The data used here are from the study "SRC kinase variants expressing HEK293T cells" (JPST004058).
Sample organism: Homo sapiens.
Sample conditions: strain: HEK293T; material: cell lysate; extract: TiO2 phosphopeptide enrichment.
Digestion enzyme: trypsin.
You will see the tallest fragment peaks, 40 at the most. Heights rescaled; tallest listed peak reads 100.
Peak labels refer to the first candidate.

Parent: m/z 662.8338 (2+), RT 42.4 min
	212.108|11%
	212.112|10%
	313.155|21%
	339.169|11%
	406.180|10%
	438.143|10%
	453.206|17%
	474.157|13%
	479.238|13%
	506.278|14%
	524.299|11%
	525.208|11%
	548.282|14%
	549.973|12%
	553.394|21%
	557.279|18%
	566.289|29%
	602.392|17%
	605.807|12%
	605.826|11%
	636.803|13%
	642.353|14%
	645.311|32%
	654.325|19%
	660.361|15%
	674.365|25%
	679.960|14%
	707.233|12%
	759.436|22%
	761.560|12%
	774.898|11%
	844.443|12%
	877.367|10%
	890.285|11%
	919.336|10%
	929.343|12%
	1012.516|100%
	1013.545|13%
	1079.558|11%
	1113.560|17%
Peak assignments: y8 1012.52, y9 1113.56, y9++ 557.28, y10++ 605.81, b3 313.16, y9-H2O++ 548.28, b6-NH3 707.23, p-NH3++ 654.33, int. PAY[Phospho]L 525.21
Best hit: NPTPAY[Phospho]LDLLK 90%
Modifications: phosphorylation on Y6
Elemental formula: C58H94N13O20P
Calculated mass: 1323.6476 Da
Mass error: +4.1 ppm
Explained intensity: 33%
Bonds covered: 3 of 10
Species: Homo sapiens
Order not fixed by the main ion series: P4-K11